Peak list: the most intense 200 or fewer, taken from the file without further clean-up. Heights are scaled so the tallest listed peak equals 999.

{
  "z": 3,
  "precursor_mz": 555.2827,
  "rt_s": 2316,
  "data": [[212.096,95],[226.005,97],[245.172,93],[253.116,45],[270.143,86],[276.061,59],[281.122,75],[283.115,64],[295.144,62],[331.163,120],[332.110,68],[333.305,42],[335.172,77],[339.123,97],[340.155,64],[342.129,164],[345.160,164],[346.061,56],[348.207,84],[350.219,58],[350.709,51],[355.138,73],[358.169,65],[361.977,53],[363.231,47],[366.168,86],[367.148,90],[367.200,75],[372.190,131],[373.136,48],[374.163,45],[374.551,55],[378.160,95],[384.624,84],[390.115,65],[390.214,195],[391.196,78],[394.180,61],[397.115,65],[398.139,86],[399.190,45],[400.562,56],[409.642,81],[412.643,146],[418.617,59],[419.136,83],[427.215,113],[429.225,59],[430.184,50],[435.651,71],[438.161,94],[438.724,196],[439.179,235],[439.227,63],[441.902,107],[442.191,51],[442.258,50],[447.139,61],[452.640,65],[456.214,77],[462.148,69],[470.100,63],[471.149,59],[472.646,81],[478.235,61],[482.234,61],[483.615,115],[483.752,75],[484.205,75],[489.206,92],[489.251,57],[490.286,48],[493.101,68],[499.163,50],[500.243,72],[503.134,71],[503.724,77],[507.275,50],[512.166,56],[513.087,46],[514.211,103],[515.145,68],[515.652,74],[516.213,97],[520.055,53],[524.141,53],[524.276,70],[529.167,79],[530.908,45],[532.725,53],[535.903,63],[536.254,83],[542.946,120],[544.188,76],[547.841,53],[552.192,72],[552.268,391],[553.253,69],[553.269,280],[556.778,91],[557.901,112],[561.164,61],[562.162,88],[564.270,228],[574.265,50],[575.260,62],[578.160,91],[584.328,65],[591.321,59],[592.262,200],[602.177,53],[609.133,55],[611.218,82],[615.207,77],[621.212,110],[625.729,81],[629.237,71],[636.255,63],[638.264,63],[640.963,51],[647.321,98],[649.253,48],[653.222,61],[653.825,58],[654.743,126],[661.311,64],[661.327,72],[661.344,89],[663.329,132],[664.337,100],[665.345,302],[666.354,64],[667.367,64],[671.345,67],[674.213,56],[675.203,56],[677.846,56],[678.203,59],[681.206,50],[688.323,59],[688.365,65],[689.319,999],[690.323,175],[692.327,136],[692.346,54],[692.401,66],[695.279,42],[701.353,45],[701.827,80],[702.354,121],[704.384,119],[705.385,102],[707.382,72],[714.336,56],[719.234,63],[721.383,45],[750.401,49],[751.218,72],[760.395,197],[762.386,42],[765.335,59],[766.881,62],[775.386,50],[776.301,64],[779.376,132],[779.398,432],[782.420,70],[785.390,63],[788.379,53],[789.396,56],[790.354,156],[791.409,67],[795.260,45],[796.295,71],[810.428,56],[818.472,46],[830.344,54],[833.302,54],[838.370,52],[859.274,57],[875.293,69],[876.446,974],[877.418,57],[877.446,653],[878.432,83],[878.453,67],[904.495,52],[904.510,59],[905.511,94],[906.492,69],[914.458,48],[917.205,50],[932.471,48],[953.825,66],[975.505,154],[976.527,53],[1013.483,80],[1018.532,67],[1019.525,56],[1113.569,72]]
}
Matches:
#1 PPEDIHVPNIYVDR, probable, 85%
#2 none of these, outside chance, 15%
Monoisotopic mass: 1662.8366 Da
Intensity explained: 32%
Bond coverage: 6 of 13
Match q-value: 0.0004
Precursor neutral mass: 1662.826 Da
Ions assigned:
665.345 → y5
779.398 → y6
876.446 → y7
438.724 → y7²⁺
975.505 → y8
439.179 → b4
552.268 → b5
689.319 → b6
345.160 → b6²⁺
788.379 → b7
500.243 → b9²⁺
372.190 → y3-NH3
762.386 → y6-NH3
775.386 → y13-NH3²⁺
661.327 → a6
760.395 → a7
342.129 → int PED
378.160 → int YVD
391.196 → int NIY
439.227 → y7²⁺ iso1
553.269 → b5 iso1
666.354 → y5 iso1
690.323 → b6 iso1
877.446 → y7 iso1
878.453 → y7 iso2

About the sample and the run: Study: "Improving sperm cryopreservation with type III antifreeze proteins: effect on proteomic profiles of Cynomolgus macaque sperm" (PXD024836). Experimental condition: organism: Macaca fascicularis; material: sperm. Protease: trypsin. Analysis was carried out on timsTOF Pro.